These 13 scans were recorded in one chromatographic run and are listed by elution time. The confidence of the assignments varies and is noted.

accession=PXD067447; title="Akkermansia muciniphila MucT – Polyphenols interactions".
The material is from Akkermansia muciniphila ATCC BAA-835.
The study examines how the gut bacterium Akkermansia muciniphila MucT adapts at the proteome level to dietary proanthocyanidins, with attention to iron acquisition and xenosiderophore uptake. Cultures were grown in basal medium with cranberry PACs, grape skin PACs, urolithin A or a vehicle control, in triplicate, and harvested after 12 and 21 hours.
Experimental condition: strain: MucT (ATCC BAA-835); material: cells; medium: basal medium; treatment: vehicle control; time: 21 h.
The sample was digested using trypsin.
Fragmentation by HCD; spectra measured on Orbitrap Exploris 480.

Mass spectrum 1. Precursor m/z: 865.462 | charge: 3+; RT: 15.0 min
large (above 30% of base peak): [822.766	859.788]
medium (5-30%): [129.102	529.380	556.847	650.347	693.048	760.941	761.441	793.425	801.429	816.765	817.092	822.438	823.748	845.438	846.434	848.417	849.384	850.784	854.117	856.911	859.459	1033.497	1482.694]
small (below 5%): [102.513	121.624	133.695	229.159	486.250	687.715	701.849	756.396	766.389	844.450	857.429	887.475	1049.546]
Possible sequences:
  LSTTDQTTPEHRDQIRADIIRK	0.60
Peak annotations: 529.380: y4; 556.847: y9^2+; 760.941: y12^2+; 1033.497: b18^2+; 129.102: y1-18; 859.459: prec-18^3+; 859.788: prec-17^3+; 761.441: y12^2+ isotope

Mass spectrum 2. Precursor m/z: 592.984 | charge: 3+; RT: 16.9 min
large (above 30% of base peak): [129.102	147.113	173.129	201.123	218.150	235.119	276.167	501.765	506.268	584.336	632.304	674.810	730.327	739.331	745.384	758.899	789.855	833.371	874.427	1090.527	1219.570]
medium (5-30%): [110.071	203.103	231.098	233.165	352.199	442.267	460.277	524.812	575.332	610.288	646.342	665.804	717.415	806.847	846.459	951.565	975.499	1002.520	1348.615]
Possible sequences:
  IFPQKSFTSRPPDTR	0.60
Peak annotations: 276.167: y2; 646.342: y11^2+; 758.899: y13^2+; 506.268: y13^3+; 233.165: a2
Probable co-eluting peptide: ISTEEEDEEEKLEAK (3+), giving 147.113: y1; 201.123: b2; 218.150: y2; 460.277: y4; 717.415: y6; 846.459: y7; 975.499: y8; 1090.527: y9; 1219.570: y10; 1348.615: y11

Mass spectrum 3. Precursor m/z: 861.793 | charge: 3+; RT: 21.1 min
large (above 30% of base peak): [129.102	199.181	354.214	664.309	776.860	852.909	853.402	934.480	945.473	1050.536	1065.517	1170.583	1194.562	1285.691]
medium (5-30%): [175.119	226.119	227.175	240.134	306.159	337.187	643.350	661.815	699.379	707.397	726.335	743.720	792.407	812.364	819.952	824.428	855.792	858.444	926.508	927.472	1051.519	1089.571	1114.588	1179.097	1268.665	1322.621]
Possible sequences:
  ILEKGDMASPQKPVYNISLNHTK	0.70
  ILEKGDMASPQKPVYNLSLNHTK	0.20
I/L variants: identical fragment masses.
Peak annotations for the first candidate: 699.379: y6; 926.508: y8; 1089.571: y9; 1285.691: y11; 643.350: y11^2+; 707.397: y12^2+; 819.952: y14^2+; 1050.536: y19^2+; 1114.588: y20^2+; 1179.097: y21^2+; 227.175: b2; 858.444: b8; 945.473: b9; 1170.583: b11; 129.102: y1-18; 1268.665: y11-17; 934.480: b17-17^2+; 199.181: a2; 855.792: prec-18^3+; 226.119: internal-PQ; 354.214: internal-PQK

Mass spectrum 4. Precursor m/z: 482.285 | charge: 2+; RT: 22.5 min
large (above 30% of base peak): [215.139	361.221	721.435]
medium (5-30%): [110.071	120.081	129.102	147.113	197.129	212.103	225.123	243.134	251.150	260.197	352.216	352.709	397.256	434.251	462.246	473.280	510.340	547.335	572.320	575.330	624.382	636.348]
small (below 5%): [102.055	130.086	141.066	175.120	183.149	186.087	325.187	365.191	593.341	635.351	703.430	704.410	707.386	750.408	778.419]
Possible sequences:
  ELPNLHLK	0.99
Formula: C44H74N12O12
Cleavages seen: 6 of 7
Protein match: Diaminopimelate decarboxylase (lysA, B2UQ22)
Residues: 188-195
Organism: Akkermansia muciniphila
Peak annotations: 147.113: y1; 260.197: y2; 397.256: y3; 510.340: y4; 624.382: y5; 721.435: y6; 361.221: y6^2+; 243.134: b2; 129.102: y1-18; 130.086: y1-17; 704.410: y6-17; 352.709: y6-17^2+; 225.123: b2-18; 102.055: a1; 215.139: a2; 473.280: prec-18^2+; 212.103: internal-PN; 251.150: internal-LH; 325.187: internal-LPN; 365.191: internal-NLH; 462.246: internal-PNLH; 575.330: internal-PNLHL; 110.071: Imm-H

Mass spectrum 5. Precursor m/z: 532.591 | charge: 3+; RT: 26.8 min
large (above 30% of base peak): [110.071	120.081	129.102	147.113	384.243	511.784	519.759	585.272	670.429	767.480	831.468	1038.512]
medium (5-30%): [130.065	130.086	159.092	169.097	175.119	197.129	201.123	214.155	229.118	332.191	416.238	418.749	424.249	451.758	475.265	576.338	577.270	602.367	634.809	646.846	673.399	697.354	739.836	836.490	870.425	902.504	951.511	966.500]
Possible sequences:
  NSQIDPAGMKEFMK	0.90
Formula: C68H110N18O22S2
Cleavages seen: 4 of 13
Protein match: Uncharacterized protein (Amuc_1985, B2UNT0)
Residues: 577-590
Organism: Akkermansia muciniphila
Peak annotations: 147.113: y1; 870.425: y7; 1038.512: y9; 519.759: y9^2+; 577.270: y10^2+; 129.102: y1-18; 130.086: y1-17; 120.081: Imm-F

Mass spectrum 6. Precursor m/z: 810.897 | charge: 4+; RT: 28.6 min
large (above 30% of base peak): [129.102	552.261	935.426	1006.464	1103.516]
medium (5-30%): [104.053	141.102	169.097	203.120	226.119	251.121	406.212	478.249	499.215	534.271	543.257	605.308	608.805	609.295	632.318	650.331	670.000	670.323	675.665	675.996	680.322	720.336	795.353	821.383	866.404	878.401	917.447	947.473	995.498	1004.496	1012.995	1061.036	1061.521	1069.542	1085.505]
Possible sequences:
  FMKAMADANKIKWQTEMLPAGGTDAGAMQK	0.99
Formula: C140H226N38O42S4
Cleavages seen: 15 of 29
Protein match: Peptidase M42 family protein (Amuc_0867, B2UQG5)
Residues: 270-299
Organism: Akkermansia muciniphila
Peak annotations: 406.212: y3; 534.271: y5; 605.308: y6; 720.336: y7; 821.383: y8; 878.401: y9; 935.426: y10; 1006.464: y11; 1103.516: y12; 552.261: y12^2+; 608.805: y13^2+; 478.249: b4; 609.295: b5; 680.322: b6; 795.353: b7; 947.473: b16^2+; 1012.995: b17^2+; 675.665: b17^3+; 1069.542: b18^2+; 129.102: y1-18; 1085.505: y12-18; 543.257: y12-18^2+; 251.121: a2; 141.102: internal-PA-28; 169.097: internal-PA; 226.119: internal-PAG; 499.215: internal-PAGGTD; 104.053: Imm-M; 675.996: b17^3+ isotope

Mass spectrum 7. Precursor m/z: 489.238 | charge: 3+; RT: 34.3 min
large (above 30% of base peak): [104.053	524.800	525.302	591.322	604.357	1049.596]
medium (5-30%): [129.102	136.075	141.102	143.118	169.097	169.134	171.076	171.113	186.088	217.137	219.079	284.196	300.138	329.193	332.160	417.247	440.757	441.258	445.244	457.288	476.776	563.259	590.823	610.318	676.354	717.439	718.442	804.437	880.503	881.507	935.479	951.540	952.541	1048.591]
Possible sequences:
  DMGQVMKLMQER	0.90
Formula: C59H104N18O19S3
Cleavages seen: 4 of 11
Protein match: GatB/YqeY domain protein (Amuc_0067, B2ULC3)
Residues: 128-139
Organism: Akkermansia muciniphila
Peak annotations: 563.259: y4; 804.437: y6; 935.479: y7; 610.318: y10^2+; 219.079: a2; 104.053: Imm-M
Probable co-eluting peptide: IGIMPAYIFKPGR (3+), giving 171.113: b2; 284.196: b3; 329.193: y3; 457.288: y4; 604.357: y5; 717.439: y6; 880.503: y7; 951.540: y8; 1048.591: y9

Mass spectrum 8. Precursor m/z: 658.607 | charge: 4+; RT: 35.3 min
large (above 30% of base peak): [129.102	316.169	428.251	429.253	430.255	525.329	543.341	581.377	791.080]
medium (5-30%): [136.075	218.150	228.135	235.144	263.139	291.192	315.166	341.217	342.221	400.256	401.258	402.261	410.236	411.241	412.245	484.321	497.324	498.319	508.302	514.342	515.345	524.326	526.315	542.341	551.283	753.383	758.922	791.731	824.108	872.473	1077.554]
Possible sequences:
  KPMTEEGKSLPWKFDYLPVIPR	0.60
Peak annotations: 484.321: y4; 581.377: y5; 291.192: y5^2+; 551.283: b10^2+; 136.075: Imm-Y

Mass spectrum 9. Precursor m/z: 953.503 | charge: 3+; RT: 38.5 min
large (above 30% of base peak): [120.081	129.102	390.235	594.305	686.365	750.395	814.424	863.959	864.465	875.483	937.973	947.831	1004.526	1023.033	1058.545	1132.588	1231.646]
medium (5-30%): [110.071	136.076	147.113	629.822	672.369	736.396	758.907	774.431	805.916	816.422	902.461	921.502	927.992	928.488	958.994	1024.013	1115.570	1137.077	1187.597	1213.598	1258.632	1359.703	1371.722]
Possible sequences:
  TGSVSRKQLDDALQQVQETEAAIATAK	0.90
Formula: C119H204N36O45
Cleavages seen: 11 of 26
Protein match: Efflux transporter, RND family, MFP subunit (Amuc_2041, B2UP80)
Residues: 137-163
Organism: Akkermansia muciniphila
Peak annotations: 147.113: y1; 390.235: y4; 774.431: y8; 875.483: y9; 1004.526: y10; 1132.588: y11; 1231.646: y12; 1359.703: y13; 1187.597: b11; 594.305: b11^2+; 1258.632: b12; 629.822: b12^2+; 1371.722: b13; 686.365: b13^2+; 750.395: b14^2+; 814.424: b15^2+; 863.959: b16^2+; 927.992: b17^2+; 129.102: y1-18; 1115.570: y11-17; 805.916: b15-17^2+; 947.831: prec-17^3+; 864.465: b16^2+ isotope; 928.488: b17^2+ isotope

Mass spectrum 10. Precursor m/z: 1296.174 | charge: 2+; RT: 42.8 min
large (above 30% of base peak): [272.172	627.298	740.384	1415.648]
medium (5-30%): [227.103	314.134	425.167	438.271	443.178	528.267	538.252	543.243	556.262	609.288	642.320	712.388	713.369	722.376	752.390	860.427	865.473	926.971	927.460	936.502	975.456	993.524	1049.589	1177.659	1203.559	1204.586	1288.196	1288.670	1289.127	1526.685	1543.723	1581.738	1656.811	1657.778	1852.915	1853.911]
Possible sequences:
  DVAQEIQGLSVSQATDILSYTPKK	0.60
  GPIAVM[Oxidation]GMGPMGPVSRLLYSQLGSR with an M+1 precursor	0.10
More than one peptide fits the precursor and some of the fragments.
Peak annotations for the first candidate: 543.243: b5
Probable co-eluting peptide: ALPESELPVLQPDLDDFAPTGDPR (2+), giving 272.172: y2; 627.298: b6; 642.320: y6; 740.384: b7; 860.427: y8; 936.502: b9; 975.456: y9; 1049.589: b10; 1203.559: y11; 1415.648: y13; 1852.915: y17

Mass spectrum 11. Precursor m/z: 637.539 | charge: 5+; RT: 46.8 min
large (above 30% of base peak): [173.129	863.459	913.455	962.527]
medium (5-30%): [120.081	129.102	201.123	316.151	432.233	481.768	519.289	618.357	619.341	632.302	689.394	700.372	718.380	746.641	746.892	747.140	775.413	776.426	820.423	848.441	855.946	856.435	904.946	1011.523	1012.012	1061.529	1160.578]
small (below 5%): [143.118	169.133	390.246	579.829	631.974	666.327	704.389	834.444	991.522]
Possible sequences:
  SLDAYLRMPDVVKFFENPVVSSAVESRK	0.90
Formula: C143H227N37O43S
Cleavages seen: 11 of 27
Protein match: Tetratricopeptide repeat protein (Amuc_0543, B2UP11)
Residues: 241-268
Organism: Akkermansia muciniphila
Peak annotations: 390.246: y3; 519.289: y4; 618.357: y5; 689.394: y6; 776.426: y7; 863.459: y8; 432.233: y8^2+; 962.527: y9; 481.768: y9^2+; 579.829: y11^2+; 848.441: y15^2+; 201.123: b2; 316.151: b3; 129.102: y1-18; 173.129: a2; 120.081: Imm-F

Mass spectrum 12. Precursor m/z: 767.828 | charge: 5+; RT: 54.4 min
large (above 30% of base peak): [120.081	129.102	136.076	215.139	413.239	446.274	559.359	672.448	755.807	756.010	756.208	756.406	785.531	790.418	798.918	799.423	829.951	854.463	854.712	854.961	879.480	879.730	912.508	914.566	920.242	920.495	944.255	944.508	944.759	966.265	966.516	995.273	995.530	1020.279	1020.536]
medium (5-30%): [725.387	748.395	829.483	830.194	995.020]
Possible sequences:
  RQLAMKPGWEGLQTLLQNISKTQNNAELLLTGLR	0.60
Peak annotations: 446.274: y4; 559.359: y5; 672.448: y6; 785.531: y7; 914.566: y8; 413.239: b7^2+; 748.395: b13^2+; 798.918: b14^2+; 790.418: b14-17^2+; 799.423: b14^2+ isotope

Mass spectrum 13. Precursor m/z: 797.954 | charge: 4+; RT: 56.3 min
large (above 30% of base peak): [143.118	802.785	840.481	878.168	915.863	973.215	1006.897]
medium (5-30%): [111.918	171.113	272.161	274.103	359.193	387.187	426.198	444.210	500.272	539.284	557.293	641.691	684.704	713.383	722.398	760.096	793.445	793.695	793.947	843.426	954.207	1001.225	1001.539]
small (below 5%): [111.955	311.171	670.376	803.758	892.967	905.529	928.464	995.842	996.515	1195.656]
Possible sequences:
  GITGDILLQLLELRLDNVVYRLGFSNTR	0.90
Formula: C143H238N40O42
Cleavages seen: 12 of 27
Protein match: Small ribosomal subunit protein uS4 (rpsD, B2UNG3)
Residues: 81-108
Organism: Akkermansia muciniphila
Peak annotations: 713.383: y12^2+; 641.691: y16^3+; 684.704: y17^3+; 722.398: y18^3+; 760.096: y19^3+; 802.785: y20^3+; 840.481: y21^3+; 878.168: y22^3+; 915.863: y23^3+; 954.207: y24^3+; 973.215: y25^3+; 1006.897: y26^3+; 171.113: b2; 272.161: b3; 444.210: b5; 557.293: b6; 670.376: b7; 311.171: b4-18; 426.198: b5-18; 539.284: b6-18; 143.118: a2; 793.445: prec-18^4+; 793.695: prec-17^4+; 274.103: internal-TGD; 387.187: internal-ITGD; 793.947: prec-17^4+ isotope